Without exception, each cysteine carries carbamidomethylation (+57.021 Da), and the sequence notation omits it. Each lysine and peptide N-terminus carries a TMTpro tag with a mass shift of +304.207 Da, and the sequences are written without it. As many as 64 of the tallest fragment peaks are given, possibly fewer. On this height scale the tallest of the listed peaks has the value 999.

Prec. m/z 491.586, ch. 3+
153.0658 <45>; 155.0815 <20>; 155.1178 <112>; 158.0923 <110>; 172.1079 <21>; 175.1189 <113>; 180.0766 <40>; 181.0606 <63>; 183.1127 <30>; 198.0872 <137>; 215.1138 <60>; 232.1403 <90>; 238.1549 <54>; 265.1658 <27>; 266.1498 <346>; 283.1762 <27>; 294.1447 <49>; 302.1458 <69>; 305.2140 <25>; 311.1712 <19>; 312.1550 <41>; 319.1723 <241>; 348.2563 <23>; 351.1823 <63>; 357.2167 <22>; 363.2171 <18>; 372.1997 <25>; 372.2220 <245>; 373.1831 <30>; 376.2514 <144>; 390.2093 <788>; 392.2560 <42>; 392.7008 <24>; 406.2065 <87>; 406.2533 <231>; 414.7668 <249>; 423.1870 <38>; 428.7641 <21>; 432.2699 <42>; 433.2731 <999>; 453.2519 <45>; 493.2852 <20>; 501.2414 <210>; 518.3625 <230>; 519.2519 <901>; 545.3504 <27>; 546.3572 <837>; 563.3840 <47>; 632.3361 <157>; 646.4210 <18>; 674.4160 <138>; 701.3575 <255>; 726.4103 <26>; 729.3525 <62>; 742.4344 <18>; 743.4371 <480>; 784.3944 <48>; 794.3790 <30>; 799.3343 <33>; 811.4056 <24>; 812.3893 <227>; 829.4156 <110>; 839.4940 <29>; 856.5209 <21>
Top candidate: AGLQS[Phospho]LEASGR
Estimated confidence: high, 99%
PTMs: phosphorylation on S5 | Formula: C52[13C]7H103N16[15N]2O23P | Theoretical neutral mass: 1471.7357 Da | Explained intensity: 70% | Bond coverage: 10 of 10 | From protein: Target of Myb1 membrane trafficking protein (TOM1, O60784) | Location: 351-361 | Species: Homo sapiens | Order not fixed by the main ion series: none
Annotated peaks: 158.0923: y1-NH3; 175.1189: y1; 215.1138: y2-NH3; 232.1403: y2; 302.1458: y3-NH3; 305.2140: whole tag; 319.1723: y3; 348.2563: a1; 351.1823: y7-H3PO4 2+; 372.1997: y4-H2O; 373.1831: y4-NH3; 376.2514: b1; 390.2093: y4; 433.2731: b2; 501.2414: y5-H2O; 518.3625: a3; 519.2519: y5; 546.3572: b3; 632.3361: y6; 646.4210: a4; 674.4160: b4; 701.3575: y7-H3PO4; 743.4371: b5-H3PO4; 799.3343: y7; 829.4156: y8-H3PO4; 856.5209: b6-H3PO4

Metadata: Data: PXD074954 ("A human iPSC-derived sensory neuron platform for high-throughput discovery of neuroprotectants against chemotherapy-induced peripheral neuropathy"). The sample was prepared from Homo sapiens. Sample conditions: run type: fraction series; extract: Fe-NTA phosphopeptide enrichment; fraction: 23. The peptides come from proteins digested with trypsin. The instrument was Orbitrap Ascend, and the fragmentation method was HCD.